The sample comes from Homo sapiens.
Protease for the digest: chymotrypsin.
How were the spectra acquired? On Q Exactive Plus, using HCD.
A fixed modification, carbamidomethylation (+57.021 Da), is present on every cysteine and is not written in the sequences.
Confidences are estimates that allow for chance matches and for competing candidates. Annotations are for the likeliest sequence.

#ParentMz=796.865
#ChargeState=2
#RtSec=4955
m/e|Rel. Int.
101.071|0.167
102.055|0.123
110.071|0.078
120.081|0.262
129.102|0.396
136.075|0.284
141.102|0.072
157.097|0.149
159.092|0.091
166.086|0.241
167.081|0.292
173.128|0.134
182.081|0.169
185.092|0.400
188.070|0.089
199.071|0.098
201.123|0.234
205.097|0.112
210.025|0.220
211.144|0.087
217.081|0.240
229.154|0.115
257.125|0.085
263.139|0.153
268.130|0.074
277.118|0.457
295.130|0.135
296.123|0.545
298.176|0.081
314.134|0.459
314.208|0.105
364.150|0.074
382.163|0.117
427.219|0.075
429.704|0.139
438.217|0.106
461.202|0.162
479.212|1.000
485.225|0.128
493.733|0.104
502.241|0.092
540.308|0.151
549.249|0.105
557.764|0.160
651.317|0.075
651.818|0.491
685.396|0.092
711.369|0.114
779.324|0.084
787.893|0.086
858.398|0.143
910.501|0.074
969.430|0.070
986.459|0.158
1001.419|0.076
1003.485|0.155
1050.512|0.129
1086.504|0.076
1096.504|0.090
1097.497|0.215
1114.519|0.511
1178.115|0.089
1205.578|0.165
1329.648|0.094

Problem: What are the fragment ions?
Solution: y1 = 166.086, y2 = 295.130, y3 = 382.163, y4 = 479.212, b2 = 211.144, b3 = 298.176, b5 = 540.308, b7 = 711.369, b8 = 858.398, b9 = 986.459, b10 = 1114.519, y2-H2O = 277.118, y3-H2O = 364.150, y4-H2O = 461.202, b9-NH3 = 969.430, b10-H2O = 1096.504, b10-NH3 = 1097.497, PSE-H2O internal = 296.123, PSE internal = 314.134, PSLE internal = 427.219, immonium Q = 101.071, immonium E = 102.055, immonium F = 120.081

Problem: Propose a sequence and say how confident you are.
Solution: LPSLEGNM(+15.99)QQPSEF
Probability correct: 0.99

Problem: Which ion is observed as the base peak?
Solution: m/z 479.212 corresponds to y4, i.e. the last 4 residues (PSEF), charge 1+.

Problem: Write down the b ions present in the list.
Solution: b2, b3, b5, b7, b8, b9 and b10.